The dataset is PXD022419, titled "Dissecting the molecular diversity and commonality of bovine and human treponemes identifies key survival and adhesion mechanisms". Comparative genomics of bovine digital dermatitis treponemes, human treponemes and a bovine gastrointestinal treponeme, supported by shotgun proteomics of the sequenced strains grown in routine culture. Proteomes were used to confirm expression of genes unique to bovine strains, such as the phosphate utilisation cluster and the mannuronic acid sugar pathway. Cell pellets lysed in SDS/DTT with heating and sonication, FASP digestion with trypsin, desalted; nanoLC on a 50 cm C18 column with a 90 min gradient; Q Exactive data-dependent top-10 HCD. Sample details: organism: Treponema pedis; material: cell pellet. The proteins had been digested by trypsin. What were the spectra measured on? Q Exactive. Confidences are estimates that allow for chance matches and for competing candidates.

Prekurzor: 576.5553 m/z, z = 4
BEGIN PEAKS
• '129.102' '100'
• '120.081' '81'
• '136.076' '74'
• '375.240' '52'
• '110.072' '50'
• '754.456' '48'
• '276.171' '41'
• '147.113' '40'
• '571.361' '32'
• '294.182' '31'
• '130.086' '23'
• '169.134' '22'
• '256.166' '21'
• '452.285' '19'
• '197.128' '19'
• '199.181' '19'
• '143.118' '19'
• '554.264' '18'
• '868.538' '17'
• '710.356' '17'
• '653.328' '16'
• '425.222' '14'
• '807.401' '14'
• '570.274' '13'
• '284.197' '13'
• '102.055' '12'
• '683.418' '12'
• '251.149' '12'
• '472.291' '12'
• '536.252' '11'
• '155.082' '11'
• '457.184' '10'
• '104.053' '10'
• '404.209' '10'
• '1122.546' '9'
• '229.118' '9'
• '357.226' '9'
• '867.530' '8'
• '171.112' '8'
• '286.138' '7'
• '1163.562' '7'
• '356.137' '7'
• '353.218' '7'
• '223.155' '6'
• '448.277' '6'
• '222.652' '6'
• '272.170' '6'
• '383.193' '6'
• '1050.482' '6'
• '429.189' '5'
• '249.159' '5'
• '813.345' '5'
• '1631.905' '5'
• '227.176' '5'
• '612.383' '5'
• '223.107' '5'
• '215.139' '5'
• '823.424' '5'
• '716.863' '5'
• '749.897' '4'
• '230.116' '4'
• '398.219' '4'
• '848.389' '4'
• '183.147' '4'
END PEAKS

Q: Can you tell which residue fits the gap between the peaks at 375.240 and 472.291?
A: Spacing 97.051 -> proline (P), residue mass 97.053.

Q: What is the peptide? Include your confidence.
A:
1) FKVPVITSMHIENPGVEMFK	confident, 99%

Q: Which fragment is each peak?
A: 102.055 (imm E), 104.053 (imm M), 110.072 (imm H), 120.081 (imm F), 129.102 (y1-H2O), 130.086 (y1-NH3), 147.113 (y1), 155.082 (int. PG), 169.134 (int. VP-CO), 197.128 (int. VP), 215.139 (int. IT), 223.155 (int. HI-CO), 229.118 (int. VE), 251.149 (int. HI), 276.171 (b2), 286.138 (int. GVE), 294.182 (y2), 356.137 (int. SMH), 357.226 (b3-H2O), 375.240 (b3), 383.193 (int. PGVE), 404.209 (y7(2+)), 425.222 (y3), 457.184 (int. TSMH), 472.291 (b4), 536.252 (y4-H2O), 554.264 (y4), 571.361 (b5), 653.328 (y5), 710.356 (y6), 807.401 (y7)
Further peaks fit a co-eluting peptide: GILIAANLLPR, 2+, precursor 575.87. Ions: 171.112 (b2), 272.170 (y2), 284.197 (b3), 612.383 (y5), 683.418 (y6), 754.456 (y7)